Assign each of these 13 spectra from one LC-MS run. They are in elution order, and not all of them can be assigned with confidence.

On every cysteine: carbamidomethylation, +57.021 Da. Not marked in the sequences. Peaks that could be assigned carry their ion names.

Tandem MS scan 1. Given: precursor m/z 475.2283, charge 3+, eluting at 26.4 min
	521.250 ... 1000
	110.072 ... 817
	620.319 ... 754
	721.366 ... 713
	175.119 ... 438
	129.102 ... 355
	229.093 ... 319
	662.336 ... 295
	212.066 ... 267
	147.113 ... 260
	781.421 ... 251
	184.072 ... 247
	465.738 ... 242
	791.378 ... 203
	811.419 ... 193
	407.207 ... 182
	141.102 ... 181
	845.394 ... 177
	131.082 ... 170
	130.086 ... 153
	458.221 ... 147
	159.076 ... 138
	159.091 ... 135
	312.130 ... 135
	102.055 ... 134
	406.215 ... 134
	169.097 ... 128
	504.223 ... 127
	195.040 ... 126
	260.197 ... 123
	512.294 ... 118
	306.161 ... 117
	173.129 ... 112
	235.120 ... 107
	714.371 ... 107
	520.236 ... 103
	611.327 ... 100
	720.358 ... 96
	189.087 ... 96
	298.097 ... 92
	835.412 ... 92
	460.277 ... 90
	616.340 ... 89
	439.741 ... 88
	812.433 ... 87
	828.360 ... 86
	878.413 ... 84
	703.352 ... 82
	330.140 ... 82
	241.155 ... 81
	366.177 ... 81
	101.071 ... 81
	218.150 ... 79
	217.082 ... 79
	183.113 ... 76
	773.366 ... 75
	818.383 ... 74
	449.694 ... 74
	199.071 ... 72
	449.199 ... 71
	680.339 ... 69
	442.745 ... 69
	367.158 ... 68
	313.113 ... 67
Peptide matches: none found

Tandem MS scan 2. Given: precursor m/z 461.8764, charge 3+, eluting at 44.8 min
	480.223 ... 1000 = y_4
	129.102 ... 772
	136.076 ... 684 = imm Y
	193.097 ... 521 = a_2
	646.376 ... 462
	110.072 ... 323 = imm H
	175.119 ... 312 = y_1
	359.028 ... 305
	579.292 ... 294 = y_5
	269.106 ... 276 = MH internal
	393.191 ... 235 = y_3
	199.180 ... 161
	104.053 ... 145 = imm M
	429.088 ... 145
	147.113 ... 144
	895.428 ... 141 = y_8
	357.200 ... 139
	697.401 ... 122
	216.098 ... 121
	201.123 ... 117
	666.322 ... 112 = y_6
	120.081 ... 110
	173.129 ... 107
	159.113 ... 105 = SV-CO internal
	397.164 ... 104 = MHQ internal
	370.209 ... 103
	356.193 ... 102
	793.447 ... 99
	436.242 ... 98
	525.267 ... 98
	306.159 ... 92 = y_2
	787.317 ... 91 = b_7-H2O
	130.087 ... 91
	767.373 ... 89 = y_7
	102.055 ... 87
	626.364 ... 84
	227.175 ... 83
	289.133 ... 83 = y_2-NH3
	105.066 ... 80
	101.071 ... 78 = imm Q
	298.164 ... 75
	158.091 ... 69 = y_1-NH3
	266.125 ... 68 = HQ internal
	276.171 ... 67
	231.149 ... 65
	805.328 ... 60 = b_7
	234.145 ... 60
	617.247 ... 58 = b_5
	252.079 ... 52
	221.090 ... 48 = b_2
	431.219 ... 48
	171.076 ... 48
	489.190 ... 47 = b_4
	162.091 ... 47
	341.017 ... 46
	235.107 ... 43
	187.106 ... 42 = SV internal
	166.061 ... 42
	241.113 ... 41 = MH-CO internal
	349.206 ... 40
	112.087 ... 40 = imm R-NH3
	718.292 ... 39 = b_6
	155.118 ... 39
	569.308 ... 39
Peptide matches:
1) GYMHQTSVSSMR | very high, 99%

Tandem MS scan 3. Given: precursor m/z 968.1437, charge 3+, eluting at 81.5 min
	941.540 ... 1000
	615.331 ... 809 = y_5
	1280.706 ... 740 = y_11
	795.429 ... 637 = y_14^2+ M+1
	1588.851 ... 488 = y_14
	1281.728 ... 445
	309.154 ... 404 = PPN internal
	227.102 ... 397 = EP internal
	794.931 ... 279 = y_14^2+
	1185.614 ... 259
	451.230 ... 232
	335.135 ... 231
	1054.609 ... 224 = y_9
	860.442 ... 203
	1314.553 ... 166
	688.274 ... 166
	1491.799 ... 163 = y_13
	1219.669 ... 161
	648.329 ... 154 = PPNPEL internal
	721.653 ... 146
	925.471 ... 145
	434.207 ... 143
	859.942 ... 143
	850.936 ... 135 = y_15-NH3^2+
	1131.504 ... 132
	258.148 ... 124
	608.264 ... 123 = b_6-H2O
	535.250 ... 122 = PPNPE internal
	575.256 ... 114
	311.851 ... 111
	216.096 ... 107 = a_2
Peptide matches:
1) ENGPVESQQSQEPPNPELPTKPLEEK selected as M+1 | low, 55%

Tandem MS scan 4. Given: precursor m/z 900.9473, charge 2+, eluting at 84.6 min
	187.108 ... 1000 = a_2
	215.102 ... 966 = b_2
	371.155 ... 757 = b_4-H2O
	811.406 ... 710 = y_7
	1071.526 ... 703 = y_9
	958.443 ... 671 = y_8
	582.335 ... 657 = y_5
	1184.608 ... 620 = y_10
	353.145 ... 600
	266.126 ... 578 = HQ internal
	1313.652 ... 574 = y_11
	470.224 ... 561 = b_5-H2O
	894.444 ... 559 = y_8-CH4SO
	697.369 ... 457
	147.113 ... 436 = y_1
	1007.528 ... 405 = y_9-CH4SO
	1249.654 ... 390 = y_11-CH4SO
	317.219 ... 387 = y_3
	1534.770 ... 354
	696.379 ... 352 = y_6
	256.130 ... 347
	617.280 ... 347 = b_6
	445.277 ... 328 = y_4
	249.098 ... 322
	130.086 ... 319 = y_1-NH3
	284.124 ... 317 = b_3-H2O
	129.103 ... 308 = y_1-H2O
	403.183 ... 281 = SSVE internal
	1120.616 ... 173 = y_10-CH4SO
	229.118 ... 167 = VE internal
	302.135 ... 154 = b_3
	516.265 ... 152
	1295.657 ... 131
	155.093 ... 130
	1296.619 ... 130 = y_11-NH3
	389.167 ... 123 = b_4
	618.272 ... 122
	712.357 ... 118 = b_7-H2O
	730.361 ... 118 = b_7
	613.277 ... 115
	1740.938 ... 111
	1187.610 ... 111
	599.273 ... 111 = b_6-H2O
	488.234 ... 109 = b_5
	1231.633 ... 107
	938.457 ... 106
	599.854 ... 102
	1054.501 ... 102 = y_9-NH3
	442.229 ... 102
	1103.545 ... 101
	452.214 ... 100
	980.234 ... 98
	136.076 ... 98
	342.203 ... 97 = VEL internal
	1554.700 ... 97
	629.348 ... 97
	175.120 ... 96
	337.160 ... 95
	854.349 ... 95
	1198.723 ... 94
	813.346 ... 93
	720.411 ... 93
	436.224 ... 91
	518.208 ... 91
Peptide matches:
1) DVSSVELLM(ox)N(deam)NHQGIK | moderate, 80%
2) DVSSVELLM(ox)NN(deam)HQGIK | very low, 15%
The doubt is over which residue is modified.

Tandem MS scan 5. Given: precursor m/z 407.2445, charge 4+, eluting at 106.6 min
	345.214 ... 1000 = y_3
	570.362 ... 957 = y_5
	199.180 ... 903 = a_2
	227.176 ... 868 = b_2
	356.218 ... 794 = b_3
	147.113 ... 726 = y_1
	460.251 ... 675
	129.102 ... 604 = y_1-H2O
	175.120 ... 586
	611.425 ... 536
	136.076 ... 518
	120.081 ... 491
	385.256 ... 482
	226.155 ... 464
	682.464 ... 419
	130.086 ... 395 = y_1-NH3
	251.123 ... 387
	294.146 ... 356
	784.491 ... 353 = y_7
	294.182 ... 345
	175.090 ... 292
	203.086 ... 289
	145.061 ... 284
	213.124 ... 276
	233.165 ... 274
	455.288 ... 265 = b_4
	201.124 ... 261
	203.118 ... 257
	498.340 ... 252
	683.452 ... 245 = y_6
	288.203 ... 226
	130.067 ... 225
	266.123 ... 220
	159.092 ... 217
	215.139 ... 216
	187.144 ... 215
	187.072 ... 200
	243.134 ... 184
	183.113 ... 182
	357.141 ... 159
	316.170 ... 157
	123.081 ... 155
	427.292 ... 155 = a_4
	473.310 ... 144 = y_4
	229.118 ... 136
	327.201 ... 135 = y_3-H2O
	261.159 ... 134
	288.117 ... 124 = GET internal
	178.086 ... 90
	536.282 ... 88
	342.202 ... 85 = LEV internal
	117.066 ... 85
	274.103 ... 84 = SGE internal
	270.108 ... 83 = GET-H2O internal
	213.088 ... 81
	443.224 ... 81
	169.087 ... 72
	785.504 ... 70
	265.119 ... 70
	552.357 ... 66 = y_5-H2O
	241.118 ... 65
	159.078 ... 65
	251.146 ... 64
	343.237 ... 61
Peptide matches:
1) LLEVLSGETLPKPTK selected as M+1 | very high, 99%

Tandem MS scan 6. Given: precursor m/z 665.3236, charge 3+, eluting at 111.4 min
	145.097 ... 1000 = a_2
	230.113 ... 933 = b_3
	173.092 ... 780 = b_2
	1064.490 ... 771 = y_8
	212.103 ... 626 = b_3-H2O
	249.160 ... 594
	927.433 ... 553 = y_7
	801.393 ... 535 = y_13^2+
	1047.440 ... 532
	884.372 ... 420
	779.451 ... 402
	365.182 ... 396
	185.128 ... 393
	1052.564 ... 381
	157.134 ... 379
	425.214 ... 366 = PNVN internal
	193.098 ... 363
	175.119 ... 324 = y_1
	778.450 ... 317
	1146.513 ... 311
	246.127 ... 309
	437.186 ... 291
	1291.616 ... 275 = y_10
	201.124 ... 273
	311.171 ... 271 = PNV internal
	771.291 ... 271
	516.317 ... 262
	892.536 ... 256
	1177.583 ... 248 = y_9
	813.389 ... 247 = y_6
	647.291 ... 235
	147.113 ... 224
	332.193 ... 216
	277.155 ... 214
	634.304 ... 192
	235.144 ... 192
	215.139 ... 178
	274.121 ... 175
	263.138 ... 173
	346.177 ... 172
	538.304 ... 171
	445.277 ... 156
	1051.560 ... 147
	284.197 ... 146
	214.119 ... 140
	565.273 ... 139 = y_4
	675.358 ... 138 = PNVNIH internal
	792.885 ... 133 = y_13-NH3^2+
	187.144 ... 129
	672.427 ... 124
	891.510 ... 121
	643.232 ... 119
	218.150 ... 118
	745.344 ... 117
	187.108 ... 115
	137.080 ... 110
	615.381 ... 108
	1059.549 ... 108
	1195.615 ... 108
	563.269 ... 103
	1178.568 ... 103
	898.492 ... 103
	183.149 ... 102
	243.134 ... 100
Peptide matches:
1) TAGYPNVNIHNFTTSW(ox)R | moderate, 70%

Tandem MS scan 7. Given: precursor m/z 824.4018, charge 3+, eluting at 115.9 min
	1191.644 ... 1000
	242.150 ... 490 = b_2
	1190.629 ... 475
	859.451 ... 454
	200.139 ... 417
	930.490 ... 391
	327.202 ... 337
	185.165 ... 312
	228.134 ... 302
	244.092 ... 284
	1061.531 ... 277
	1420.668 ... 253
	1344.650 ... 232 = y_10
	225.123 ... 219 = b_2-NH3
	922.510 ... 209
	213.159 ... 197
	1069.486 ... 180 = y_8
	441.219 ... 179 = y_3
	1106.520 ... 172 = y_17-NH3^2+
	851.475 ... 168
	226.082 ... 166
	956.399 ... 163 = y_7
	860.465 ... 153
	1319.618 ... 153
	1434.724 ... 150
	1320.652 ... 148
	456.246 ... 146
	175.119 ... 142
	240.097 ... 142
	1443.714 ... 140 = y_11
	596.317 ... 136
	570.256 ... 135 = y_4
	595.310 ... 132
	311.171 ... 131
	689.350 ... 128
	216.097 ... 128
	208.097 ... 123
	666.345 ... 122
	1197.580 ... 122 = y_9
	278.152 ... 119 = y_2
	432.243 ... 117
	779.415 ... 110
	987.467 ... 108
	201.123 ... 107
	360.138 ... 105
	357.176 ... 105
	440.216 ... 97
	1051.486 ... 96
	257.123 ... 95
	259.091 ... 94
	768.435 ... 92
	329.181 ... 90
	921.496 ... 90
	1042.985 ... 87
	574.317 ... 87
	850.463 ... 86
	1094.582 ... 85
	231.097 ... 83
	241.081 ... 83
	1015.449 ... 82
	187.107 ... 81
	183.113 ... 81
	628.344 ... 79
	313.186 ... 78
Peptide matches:
1) LQQQFNMHVFKLEQEEYMK selected as M+1 | low, 60%
2) LQQQFN(deam)MHVFKLEQEEYMK | very low, 35%
The 1 Da shift has two readings: isotope or deamidation.

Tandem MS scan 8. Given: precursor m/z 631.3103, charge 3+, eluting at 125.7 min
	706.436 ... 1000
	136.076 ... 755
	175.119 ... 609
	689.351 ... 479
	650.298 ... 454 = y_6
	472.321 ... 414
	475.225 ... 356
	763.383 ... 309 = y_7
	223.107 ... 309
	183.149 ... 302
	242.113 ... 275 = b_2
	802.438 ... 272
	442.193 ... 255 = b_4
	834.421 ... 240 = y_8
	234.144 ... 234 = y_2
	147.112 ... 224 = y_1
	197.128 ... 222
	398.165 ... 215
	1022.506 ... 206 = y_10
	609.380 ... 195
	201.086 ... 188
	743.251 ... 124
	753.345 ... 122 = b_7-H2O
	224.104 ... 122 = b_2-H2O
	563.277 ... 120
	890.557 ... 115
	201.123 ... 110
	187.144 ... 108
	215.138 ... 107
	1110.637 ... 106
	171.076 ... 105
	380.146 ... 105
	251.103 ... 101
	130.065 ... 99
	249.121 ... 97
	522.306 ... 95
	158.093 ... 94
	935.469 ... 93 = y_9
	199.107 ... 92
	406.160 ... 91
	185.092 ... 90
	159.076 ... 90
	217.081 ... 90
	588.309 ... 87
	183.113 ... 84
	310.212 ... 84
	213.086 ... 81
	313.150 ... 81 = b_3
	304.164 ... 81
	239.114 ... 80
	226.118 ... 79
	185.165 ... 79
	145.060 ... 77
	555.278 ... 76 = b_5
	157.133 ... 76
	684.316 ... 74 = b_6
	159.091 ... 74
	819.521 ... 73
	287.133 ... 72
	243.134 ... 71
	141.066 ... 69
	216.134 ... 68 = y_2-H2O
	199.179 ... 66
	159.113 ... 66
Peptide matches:
1) (ac)-AQAELESVSTALSEAESK | high, 85%

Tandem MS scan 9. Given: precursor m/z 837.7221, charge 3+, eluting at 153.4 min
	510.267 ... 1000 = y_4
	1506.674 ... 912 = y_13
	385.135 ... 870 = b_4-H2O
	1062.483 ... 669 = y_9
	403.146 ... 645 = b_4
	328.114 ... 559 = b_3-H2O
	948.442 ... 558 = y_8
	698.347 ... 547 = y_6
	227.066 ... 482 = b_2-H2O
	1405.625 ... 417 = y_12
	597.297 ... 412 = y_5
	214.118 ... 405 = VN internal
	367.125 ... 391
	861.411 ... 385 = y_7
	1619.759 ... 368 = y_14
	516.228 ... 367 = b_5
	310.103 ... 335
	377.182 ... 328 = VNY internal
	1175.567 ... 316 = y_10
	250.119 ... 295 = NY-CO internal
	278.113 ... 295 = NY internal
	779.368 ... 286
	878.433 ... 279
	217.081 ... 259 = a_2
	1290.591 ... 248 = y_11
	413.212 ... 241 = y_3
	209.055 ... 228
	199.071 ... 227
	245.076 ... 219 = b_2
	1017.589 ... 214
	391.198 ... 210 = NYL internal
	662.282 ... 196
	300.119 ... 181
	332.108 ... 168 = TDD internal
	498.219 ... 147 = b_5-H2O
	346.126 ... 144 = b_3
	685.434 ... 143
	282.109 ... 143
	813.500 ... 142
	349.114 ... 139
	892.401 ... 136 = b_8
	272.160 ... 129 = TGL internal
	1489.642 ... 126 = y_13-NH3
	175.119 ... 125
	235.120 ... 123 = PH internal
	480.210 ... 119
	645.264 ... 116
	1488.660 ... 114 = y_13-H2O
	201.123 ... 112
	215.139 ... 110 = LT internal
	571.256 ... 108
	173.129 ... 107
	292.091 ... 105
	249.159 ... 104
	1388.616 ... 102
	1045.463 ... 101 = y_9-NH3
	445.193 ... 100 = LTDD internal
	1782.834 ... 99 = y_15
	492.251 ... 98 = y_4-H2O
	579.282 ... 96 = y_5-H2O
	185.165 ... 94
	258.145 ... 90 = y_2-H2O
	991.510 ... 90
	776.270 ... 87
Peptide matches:
1) (ac)-DSTGLVNYLTDDLNSYTSPHEK | high, 90%

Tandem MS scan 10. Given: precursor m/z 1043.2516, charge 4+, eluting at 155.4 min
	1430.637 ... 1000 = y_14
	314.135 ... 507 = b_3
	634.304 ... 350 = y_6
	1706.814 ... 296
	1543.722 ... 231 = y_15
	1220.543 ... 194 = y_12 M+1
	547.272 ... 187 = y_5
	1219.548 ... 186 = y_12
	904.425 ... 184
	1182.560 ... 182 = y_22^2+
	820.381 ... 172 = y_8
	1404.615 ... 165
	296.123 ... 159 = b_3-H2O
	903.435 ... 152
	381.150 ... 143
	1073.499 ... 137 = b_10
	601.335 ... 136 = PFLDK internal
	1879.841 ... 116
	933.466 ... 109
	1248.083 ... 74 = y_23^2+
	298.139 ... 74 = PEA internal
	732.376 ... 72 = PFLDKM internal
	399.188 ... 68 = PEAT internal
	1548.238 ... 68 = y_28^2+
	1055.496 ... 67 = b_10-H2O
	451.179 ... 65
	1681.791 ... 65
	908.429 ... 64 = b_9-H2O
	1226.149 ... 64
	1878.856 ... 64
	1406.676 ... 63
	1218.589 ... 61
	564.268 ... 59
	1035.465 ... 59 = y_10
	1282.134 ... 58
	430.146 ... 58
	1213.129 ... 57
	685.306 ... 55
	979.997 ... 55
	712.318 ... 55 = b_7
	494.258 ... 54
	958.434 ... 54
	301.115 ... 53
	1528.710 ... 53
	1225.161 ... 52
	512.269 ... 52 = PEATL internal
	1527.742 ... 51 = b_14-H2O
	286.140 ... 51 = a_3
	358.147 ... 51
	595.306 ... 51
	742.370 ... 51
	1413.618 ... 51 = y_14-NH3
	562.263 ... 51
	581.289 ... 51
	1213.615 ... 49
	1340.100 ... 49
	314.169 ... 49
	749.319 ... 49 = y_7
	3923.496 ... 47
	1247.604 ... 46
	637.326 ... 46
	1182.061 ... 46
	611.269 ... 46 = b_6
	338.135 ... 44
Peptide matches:
1) SPEPEATLTFPFLDKMPETN(deam)QLHLPNPSSQADSPSSEK selected as M+2 | moderate, 70%
2) SPEPEATLTFPFLDKMPETNQ(deam)LHLPNPSSQADSPSSEK selected as M+2 | very low, 20%

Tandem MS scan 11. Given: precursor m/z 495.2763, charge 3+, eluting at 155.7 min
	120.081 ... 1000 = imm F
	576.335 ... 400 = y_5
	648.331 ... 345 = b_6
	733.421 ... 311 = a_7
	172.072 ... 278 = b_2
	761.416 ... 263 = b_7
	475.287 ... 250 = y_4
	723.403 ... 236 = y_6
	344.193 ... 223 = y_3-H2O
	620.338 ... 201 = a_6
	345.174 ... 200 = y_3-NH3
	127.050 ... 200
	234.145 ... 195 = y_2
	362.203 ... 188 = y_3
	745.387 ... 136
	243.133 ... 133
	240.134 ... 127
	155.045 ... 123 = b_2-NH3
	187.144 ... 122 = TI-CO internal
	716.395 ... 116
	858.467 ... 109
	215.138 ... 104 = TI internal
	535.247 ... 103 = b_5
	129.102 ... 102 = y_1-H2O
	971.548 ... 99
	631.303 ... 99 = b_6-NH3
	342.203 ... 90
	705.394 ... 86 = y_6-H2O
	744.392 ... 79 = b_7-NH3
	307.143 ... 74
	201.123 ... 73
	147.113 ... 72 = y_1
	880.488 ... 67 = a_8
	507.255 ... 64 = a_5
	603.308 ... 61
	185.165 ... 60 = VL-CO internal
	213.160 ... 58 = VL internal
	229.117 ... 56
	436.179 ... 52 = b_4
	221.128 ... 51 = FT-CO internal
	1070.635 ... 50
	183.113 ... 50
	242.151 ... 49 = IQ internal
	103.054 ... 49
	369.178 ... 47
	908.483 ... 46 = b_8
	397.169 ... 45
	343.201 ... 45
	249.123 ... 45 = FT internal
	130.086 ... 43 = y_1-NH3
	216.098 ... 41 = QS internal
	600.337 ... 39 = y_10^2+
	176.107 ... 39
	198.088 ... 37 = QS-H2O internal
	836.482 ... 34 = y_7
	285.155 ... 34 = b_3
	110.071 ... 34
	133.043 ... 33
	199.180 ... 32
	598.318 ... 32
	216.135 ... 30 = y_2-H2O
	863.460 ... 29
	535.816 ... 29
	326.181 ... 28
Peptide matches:
1) GNLEVLLFTIQSK + a sodium ion in place of a proton (+21.982 Da) (site open) | high, 90%

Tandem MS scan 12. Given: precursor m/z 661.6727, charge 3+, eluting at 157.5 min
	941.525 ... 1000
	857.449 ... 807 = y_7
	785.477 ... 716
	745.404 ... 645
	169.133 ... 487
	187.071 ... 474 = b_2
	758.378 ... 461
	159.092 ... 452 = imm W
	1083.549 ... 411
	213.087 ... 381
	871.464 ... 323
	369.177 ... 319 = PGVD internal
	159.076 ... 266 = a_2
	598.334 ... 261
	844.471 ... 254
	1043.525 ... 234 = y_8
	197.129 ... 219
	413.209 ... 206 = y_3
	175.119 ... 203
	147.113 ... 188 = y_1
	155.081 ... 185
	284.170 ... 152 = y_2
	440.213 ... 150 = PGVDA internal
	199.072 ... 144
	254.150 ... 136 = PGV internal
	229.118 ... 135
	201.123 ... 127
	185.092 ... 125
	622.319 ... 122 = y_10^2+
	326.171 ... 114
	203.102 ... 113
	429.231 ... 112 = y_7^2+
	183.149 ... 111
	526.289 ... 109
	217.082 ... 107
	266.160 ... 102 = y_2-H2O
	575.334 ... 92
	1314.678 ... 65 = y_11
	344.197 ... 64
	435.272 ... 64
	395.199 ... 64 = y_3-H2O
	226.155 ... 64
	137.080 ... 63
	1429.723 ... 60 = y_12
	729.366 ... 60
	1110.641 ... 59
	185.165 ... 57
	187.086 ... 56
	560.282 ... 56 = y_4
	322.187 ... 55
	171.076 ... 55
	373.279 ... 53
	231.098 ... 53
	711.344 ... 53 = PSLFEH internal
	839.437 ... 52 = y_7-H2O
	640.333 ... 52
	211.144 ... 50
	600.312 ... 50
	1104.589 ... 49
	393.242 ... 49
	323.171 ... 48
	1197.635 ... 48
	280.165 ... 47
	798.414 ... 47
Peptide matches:
1) DALPGVDASLWPSLFEHK selected as M+1 | very high, 99%

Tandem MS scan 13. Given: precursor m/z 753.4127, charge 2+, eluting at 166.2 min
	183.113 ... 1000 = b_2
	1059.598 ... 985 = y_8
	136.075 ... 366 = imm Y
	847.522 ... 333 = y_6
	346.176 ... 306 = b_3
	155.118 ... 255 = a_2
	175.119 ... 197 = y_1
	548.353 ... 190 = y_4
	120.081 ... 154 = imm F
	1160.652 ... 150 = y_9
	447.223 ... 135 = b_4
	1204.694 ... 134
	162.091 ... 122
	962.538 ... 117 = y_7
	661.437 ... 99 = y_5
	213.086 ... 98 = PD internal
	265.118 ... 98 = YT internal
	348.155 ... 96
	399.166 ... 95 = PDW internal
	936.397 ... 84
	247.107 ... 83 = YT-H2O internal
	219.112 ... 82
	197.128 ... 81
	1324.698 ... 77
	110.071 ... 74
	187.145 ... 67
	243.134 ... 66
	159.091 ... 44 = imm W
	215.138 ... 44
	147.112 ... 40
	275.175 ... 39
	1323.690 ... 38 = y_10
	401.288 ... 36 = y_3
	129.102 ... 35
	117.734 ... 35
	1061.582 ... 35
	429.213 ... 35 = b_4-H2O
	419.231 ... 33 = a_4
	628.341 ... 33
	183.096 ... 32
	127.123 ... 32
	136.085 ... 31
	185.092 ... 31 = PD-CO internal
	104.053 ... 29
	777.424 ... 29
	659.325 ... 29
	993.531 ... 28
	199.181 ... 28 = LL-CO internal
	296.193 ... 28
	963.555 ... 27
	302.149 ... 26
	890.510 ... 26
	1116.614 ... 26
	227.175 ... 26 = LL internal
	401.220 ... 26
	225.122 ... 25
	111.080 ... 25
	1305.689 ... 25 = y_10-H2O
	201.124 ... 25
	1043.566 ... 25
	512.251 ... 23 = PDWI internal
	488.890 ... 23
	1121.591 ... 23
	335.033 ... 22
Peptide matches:
1) (+26)-VGYTPDWIFLLR | high, 85%

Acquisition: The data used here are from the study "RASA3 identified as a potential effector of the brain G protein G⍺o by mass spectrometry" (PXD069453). Taxonomy: Mus musculus. Proteolytic enzyme: trypsin. The instrument was Q Exactive Plus, and the fragmentation method was HCD.